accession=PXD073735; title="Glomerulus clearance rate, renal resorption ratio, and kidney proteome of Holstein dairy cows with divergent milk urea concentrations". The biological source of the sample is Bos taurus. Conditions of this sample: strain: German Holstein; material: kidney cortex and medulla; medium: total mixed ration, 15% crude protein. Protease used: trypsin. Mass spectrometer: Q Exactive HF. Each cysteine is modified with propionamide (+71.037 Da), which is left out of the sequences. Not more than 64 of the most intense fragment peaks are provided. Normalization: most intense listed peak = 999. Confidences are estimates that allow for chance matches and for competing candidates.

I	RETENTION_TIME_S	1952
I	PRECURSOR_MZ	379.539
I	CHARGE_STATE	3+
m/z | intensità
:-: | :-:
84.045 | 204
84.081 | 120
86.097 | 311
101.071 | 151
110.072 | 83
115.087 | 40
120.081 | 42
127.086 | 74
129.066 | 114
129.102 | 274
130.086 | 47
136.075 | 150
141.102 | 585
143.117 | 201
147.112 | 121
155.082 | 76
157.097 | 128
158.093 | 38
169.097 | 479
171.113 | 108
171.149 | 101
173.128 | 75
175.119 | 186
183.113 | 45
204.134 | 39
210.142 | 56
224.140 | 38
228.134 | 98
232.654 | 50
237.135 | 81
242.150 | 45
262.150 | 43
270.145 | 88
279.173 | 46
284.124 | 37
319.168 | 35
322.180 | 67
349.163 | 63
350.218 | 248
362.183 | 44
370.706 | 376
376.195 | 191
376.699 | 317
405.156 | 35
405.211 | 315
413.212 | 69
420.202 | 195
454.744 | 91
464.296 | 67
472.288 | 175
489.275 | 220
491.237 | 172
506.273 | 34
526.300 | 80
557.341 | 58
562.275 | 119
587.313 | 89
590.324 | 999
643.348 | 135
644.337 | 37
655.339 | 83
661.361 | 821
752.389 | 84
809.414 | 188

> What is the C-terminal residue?
R = arginine.

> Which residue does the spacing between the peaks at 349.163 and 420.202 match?
The match is alanine (A): gap 71.039, residue mass 71.037.

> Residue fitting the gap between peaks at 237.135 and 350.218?
Difference 113.083, in line with leucine or isoleucine (L/I) (residue mass 113.084).

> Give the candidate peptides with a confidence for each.
VHLPQAAACR [98%]

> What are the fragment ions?
84.05	imm(Q-17)
86.10	imm(L/I)
101.07	imm(Q)
110.07	imm(H)
158.09	y1-17
175.12	y1
224.14	b4^2
237.14	b2
349.16	y2
350.22	b3
420.20	y3
491.24	y4
562.28	y5
Probably co-isolated: AGVVGPELHEK [z=3] - b2 129.07, y1 147.11, b3 228.13, y3 413.21, y4 526.30, y5 655.34, y6 752.39, y7 809.41